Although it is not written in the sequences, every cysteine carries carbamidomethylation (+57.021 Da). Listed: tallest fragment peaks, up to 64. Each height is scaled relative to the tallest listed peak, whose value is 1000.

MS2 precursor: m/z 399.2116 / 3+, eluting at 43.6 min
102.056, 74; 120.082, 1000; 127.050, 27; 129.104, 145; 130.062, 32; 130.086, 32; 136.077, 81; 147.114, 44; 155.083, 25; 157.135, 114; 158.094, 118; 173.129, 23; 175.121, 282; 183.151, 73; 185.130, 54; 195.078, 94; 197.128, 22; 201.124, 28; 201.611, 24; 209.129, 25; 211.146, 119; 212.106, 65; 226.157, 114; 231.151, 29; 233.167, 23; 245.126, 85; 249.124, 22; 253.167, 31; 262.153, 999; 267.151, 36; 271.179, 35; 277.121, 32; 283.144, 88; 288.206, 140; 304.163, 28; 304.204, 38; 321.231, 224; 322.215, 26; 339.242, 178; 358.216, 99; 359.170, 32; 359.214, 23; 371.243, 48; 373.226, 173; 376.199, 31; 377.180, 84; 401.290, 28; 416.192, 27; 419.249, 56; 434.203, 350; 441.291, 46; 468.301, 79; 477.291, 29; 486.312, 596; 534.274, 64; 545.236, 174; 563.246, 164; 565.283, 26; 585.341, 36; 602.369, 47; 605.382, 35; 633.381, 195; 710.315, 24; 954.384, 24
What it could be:
- KPIFFEGDSR (99%)
Modifications: none; Calculated monoisotopic mass: 1194.6033 Da; Precursor mass error: +8.1 ppm; Share of listed intensity explained: 73%; Cleavages seen: 8 of 9; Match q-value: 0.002; Neutral mass: 1194.613 Da; Order not shown by the fragments: K1-P2
What each peak is: 175.12: y_1 +R; 262.15: y_2 +S; 377.18: y_3 +D; 434.20: y_4 +G; 563.25: y_5 +E; 710.32: y_6 +F; 226.16: b_2 +KP; 339.24: b_3 +I; 486.31: b_4 +F; 633.38: b_5 +F; 158.09: y_1-NH3; 245.13: y_2-NH3; 359.17: y_3-H2O; 416.19: y_4-H2O; 545.24: y_5-H2O; 209.13: b_2-NH3; 321.23: b_3-H2O; 322.22: b_3-NH3; 468.30: b_4-H2O; 605.38: a_5; 183.15: PI-CO internal; 211.15: PI internal; 249.12: FE-CO internal; 277.12: FE internal; 358.22: PIF internal; 102.06: imm E; 120.08: imm F

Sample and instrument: The digest was prepared with trypsin. Run on Orbitrap Fusion Lumos, fragmented with HCD.